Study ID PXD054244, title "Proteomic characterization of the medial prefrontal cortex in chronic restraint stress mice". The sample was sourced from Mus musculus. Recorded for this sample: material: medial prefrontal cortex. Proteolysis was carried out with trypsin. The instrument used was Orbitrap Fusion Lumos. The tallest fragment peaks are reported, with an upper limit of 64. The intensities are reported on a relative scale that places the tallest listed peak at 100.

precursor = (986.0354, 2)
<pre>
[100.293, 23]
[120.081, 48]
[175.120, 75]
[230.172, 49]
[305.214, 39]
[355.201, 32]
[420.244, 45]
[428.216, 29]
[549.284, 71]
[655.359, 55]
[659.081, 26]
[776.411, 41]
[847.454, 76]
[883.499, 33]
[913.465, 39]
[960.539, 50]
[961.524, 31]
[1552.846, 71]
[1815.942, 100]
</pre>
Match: (tmtpro)-DEINALVQELGFYR, probability 0.99
Formula: C83[13C]7H140N20[15N]2O27 | Error: +6.5 ppm | Share of listed intensity explained: 57% | Bond coverage: 7 of 13 | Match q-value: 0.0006 | Species: Mus musculus | Observed mass: 1970.056 Da
Identified fragments:
<pre>
[100.293, 23] (?)
[120.081, 48] (F immonium)
[175.120, 75] (y1)
[230.172, 49] (?)
[305.214, 39] (whole tag)
[355.201, 32] (?)
[420.244, 45] (b1)
[428.216, 29] (internal EINA)
[549.284, 71] (b2)
[655.359, 55] (y5)
[659.081, 26] (?)
[776.411, 41] (b4)
[847.454, 76] (b5)
[883.499, 33] (?)
[913.465, 39] (?)
[960.539, 50] (b6)
[961.524, 31] (?)
[1552.846, 71] (?)
[1815.942, 100] (?)
</pre>